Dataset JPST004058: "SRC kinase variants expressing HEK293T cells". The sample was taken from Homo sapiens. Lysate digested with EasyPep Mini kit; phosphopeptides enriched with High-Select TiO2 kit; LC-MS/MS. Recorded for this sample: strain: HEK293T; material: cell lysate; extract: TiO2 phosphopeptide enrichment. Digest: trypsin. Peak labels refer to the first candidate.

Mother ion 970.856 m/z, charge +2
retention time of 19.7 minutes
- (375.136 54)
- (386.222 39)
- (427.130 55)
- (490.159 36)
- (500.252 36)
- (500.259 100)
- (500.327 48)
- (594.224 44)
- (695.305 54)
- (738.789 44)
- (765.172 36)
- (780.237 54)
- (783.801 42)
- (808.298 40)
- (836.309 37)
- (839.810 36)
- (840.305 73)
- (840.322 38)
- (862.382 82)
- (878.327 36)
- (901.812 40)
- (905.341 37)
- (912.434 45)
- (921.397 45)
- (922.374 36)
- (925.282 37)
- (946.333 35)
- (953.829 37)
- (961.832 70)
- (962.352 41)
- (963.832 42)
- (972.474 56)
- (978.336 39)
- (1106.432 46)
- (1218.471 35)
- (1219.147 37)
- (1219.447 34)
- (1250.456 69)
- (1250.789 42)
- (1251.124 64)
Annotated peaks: y3 (386.222), y5 (500.259), y9 (862.382), y11 (1219.447), y13(2+) (738.789), y15(2+) (839.810), y16(2+) (905.341), precursor-18(2+) (961.832), precursor-17(2+) (962.352), y15(2+) isotope (840.305)
Peptide matches:
* MMDSQENY(+79.97)GSSMGGPNR (prob. 80%)
* MMDS(+79.97)QENYGSSMGGPNR (prob. 5%)
Organism: Homo sapiens